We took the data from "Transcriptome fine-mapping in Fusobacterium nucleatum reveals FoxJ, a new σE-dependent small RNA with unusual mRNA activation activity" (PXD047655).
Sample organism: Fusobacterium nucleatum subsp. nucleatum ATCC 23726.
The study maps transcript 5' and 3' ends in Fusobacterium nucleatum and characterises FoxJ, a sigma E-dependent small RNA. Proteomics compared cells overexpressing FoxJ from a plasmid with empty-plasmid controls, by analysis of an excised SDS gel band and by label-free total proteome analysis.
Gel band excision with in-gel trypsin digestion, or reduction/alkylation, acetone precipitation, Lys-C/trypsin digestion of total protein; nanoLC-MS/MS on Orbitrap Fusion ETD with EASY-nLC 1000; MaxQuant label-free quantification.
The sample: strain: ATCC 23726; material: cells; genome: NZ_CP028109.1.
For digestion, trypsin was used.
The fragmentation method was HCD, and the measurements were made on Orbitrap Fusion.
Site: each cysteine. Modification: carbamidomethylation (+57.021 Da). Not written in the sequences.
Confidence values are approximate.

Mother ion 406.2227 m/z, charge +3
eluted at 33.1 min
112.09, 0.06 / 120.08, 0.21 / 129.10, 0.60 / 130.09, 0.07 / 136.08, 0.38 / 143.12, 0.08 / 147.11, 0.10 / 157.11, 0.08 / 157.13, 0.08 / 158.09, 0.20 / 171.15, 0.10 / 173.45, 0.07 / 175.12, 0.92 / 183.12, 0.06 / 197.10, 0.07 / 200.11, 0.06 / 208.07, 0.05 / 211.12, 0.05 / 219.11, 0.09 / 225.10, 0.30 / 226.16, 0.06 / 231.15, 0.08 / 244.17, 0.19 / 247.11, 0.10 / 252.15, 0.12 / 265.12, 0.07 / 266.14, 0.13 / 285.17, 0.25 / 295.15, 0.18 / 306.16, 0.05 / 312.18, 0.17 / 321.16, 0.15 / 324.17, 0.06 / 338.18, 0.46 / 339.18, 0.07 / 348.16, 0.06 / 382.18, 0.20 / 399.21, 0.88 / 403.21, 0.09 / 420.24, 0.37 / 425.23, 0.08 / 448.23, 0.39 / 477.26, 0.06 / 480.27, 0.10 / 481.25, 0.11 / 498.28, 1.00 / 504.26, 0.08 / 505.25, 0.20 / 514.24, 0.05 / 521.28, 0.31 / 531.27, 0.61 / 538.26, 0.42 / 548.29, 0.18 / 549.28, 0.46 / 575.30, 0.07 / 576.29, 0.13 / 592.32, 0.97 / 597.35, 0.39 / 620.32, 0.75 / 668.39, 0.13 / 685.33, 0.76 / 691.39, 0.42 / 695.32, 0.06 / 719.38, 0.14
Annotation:
mz,ion
112.09,imm. R-17
136.08,imm. Y
157.11,y1-18
158.09,y1-17
175.12,y1
197.10,int(SH-28)
200.11,y3^2
211.12,b2-17
225.10,int(SH)
247.11,int(YT-18)
265.12,int(YT)
266.14,b5-18^2
285.17,b3
295.15,y2-17
306.16,int(VSH-18)
312.18,y2
324.17,int(VSH)
382.18,y3-17
399.21,y3
420.24,a4
448.23,b4
480.27,y4-18
481.25,y4-17
498.28,y4
521.28,a5
531.27,b5-18
549.28,b5
592.32,a6
597.35,y5
620.32,b6
668.39,y6
691.39,a7
719.38,b7
Possible sequences: {"RAGYTAVVSHR": "very strong, 99%"}
PTMs: none; Calculated mass: 1215.6473 Da; Precursor mass error: -0.8 ppm; Explained intensity: 68%; Source protein: Enolase (eno, Q8RI55); Position in protein: 362-372; Measured neutral mass: 1215.646 Da; Order taken from the database: R1-G3